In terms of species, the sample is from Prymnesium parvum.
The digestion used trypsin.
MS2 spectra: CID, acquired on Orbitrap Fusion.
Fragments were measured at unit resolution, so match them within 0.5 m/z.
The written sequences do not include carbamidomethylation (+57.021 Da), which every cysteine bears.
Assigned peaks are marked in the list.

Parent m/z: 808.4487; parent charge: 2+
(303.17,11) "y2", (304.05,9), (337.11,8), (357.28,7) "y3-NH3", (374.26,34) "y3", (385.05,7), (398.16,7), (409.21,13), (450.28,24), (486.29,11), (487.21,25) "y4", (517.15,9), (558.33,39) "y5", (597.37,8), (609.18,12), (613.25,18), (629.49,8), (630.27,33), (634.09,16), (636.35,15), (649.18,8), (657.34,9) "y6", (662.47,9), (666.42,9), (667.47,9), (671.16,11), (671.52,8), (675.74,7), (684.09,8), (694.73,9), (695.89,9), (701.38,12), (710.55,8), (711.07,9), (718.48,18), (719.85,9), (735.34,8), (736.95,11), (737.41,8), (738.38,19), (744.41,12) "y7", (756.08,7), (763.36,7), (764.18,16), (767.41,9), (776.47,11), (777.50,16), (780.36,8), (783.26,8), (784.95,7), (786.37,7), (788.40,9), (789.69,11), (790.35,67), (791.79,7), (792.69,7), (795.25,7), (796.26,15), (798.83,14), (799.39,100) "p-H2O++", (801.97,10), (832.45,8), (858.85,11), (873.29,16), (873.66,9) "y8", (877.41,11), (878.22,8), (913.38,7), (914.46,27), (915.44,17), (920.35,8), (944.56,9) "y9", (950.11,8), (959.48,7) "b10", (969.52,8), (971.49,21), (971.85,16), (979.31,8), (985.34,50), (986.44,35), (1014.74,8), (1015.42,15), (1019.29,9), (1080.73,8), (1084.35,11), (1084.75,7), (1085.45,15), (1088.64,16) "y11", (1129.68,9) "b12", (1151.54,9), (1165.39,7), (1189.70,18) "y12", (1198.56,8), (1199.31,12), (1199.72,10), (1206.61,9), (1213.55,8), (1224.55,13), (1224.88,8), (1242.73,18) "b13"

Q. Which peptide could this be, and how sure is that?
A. IVTITGSAESVAIAQR (confidence 99%)

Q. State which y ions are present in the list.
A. y2, y3, y4, y5, y6, y7, y8, y9, y11 and y12.

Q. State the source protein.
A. K Homology domain-containing protein (AB1Y20_010842, A0AB34IPN5), residues 346 to 361.

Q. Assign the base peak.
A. It is p-H2O++ at m/z 799.39: the whole peptide after loss of water.